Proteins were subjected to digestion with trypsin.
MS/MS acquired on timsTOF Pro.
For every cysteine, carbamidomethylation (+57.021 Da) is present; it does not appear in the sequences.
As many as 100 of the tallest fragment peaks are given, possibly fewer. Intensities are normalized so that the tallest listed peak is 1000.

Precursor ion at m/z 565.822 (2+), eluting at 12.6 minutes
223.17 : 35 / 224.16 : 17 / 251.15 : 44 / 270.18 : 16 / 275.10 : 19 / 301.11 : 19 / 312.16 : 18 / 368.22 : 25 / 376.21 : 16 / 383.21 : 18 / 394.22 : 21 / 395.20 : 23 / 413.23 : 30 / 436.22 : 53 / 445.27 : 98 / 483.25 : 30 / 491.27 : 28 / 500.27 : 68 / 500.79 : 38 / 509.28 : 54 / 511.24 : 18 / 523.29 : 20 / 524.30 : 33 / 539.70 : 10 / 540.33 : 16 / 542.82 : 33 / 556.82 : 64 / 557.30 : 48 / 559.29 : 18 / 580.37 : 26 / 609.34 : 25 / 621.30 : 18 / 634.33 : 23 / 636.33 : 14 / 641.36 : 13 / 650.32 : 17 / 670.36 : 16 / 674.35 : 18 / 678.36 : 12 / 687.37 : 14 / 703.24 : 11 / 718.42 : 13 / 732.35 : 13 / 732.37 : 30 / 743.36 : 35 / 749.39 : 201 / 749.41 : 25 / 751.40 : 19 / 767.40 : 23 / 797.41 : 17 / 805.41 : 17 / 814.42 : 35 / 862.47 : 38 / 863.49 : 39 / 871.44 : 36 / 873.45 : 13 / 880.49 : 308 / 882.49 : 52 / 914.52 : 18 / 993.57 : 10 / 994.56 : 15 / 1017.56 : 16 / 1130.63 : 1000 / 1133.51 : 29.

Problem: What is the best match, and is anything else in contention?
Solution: HIGSKYQGKL
ID confidence: high, 99%

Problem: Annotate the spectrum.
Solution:
445.27 → y4
880.49 → y8
993.57 → y9 +I
251.15 → b2 +HI
395.20 → b4 +GS
523.29 → b5 +K
814.42 → b7 +YQ
871.44 → b8 +G
500.27 → b9(2+) +K
862.47 → y8-18
491.27 → b9-18(2+)
557.30 → p-17(2+)
1130.63 → p
436.22 → int(GSKY)

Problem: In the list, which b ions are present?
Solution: b2, b4, b5, b7, b8 and b9.

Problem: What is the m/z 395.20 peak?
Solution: Ion b4 is the peak at m/z 395.20: the first 4 residues (HIGS), charge 1+.

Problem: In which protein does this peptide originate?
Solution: Thrombospondin type 3 repeat-containing protein (SAMN05444388_109118, A0A1M5S404), residues 478 to 487 (not unique: other genes encoding it, 1).

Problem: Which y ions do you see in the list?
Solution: y4, y8 and y9.